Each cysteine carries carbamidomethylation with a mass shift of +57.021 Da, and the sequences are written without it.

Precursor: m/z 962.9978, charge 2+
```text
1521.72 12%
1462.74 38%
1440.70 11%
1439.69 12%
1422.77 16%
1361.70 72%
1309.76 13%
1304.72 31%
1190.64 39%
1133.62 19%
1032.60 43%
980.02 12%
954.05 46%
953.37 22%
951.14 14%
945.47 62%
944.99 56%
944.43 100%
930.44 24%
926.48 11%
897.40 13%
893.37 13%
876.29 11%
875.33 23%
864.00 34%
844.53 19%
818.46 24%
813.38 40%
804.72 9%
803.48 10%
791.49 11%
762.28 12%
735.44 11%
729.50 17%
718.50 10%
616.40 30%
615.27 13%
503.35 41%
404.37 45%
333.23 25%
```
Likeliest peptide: VVTYTGNGTSTDIIVASAR, 99%
PTMs: none; Formula: C82H137N23O30; Theoretical neutral mass: 1923.9902 Da; Error: -4.7 ppm; Explained intensity: 58%; Bonds covered: 14 of 18; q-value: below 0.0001; From protein: 2-isopropylmalate synthase (AB1Y20_001976, A0AB34J9P6); Stretches of unproven order: S10-T11, S17-R19
Peak identities:
333.23 y3+
404.37 y4+
503.35 y5+
616.40 y6+
718.50 b7-NH3+
729.50 y7+
735.44 b7+
813.38 y16++
844.53 y8+
864.00 y17++
893.37 b9+
954.05 parent-H2O++
1032.60 y10+
1133.62 y11+
1190.64 y12+
1304.72 y13+
1309.76 b13+
1361.70 y14+
1422.77 b14+
1462.74 y15+
1521.72 b15+

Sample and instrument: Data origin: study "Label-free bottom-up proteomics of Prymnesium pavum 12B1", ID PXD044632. Sample organism: Prymnesium parvum. Sample conditions: strain: 12B1; material: lyophilized cell pellet; extract: tryptic peptides (urea/SDS lysate). Cleavage enzyme: trypsin. MS instrument: Orbitrap Fusion | fragmentation: CID. Low-resolution MS/MS; allow 0.5 m/z on fragment masses.